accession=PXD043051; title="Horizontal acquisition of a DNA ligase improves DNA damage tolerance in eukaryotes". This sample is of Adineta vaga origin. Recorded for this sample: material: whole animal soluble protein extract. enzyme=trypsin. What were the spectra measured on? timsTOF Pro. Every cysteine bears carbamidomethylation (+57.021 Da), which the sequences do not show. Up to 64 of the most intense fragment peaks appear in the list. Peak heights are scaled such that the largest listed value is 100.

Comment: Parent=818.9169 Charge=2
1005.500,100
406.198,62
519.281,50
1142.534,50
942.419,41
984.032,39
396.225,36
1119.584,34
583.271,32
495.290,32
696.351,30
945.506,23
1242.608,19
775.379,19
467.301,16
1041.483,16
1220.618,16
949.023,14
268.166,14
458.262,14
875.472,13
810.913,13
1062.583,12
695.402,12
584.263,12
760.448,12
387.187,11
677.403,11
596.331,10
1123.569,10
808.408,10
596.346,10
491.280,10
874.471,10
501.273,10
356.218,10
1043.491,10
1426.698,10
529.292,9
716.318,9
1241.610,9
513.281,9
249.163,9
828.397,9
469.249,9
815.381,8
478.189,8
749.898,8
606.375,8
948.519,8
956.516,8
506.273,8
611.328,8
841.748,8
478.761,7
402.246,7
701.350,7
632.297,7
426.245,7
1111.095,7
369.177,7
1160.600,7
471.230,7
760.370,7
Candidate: PLGQVTVDMIYGGMR
Match confidence: weak, 50%
Close rivals: PIGQVTVDMIYGGMR [weak, 50%]
Labelled peaks (top candidate): 268.166 -> b3, 396.225 -> b4, 467.301 -> a5, 495.290 -> b5, 583.271 -> y5, 596.346 -> b6, 677.403 -> b7-H2O, 695.402 -> b7, 696.351 -> y6, 942.419 -> y8, 1041.483 -> y9, 1142.534 -> y10, 1241.610 -> y11, 1426.698 -> y13